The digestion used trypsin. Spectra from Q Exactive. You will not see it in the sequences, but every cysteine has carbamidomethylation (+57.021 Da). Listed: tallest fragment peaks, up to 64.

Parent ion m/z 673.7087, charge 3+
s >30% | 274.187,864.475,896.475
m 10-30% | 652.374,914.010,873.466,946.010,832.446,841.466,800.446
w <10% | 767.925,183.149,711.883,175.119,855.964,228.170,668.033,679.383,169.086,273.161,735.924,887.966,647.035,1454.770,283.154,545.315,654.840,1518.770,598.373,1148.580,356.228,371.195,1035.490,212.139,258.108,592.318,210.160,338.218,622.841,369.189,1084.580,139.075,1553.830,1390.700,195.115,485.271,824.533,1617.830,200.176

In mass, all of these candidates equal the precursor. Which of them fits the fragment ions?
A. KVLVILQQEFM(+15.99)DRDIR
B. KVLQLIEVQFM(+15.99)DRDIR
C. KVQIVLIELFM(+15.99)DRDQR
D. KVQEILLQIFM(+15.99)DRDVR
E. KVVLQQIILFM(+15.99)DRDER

(D)
A count of matched b and y ions gives 4 for A, 5 for B, 6 for C, 13 for D and 4 for E.

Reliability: 95%
Next best: KVQEIILQIFM(+15.99)DRDVR (5%)
Peak identities, taking the likeliest candidate: 175.119 [y1] | 200.176 [a2] | 210.160 [b2-H2O] | 228.170 [b2] | 258.108 [internal QE] | 273.161 [y4^2] | 274.187 [y2] | 338.218 [b3-H2O] | 356.228 [b3] | 371.195 [internal QEI] | 485.271 [b4] | 545.315 [y4] | 622.841 [y10-CH4SO^2] | 652.374 [precursor-CH4SO^3] | 654.840 [y10^2] | 668.033 [precursor-NH3^3] | 735.924 [y12-CH4SO^2] | 767.925 [y12^2] | 800.446 [y13-CH4SO^2] | 832.446 [y13^2] | 864.475 [y14-CH4SO^2] | 873.466 [b14^2] | 887.966 [y14-NH3^2] | 896.475 [y14^2] | 914.010 [y15-CH4SO^2] | 946.010 [y15^2]